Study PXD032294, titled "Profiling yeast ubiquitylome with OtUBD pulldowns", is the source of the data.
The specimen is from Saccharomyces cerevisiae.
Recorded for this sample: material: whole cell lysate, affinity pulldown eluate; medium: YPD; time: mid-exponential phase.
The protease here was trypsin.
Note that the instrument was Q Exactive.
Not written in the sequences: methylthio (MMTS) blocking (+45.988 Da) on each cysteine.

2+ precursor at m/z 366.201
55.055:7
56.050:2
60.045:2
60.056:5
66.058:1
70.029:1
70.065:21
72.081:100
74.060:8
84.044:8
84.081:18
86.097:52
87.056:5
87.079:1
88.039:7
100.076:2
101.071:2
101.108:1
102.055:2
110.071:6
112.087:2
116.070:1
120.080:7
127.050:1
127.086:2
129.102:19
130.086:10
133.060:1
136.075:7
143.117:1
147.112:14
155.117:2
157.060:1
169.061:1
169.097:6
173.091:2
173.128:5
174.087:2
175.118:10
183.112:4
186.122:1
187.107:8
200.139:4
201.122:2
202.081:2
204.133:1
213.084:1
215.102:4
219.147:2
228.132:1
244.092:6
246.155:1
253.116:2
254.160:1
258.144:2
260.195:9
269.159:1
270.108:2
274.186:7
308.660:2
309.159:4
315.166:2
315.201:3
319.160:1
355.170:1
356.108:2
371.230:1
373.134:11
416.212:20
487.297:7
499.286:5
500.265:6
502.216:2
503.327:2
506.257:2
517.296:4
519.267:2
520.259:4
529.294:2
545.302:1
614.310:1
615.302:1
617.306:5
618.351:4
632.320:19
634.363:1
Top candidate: VDAAVEK
Posterior probability: 75%
Peak labels: 72.081 immonium V | 84.044 immonium E-18 | 84.081 immonium K-17 | 88.039 immonium D | 101.108 immonium K | 102.055 immonium E | 129.102 y1-18 | 130.086 y1-17 | 147.112 y1 | 187.107 a2 | 215.102 b2 | 258.144 a3 | 499.286 y5-18 | 500.265 y5-17 | 517.296 y5 | 614.310 y6-18 | 615.302 y6-17 | 632.320 y6
Another precursor seems to contribute: NSIPGDK/2 at m/z 365.69, with 202.081 b2 | 315.166 b3 | 319.160 y3 | 416.212 y4 | 529.294 y5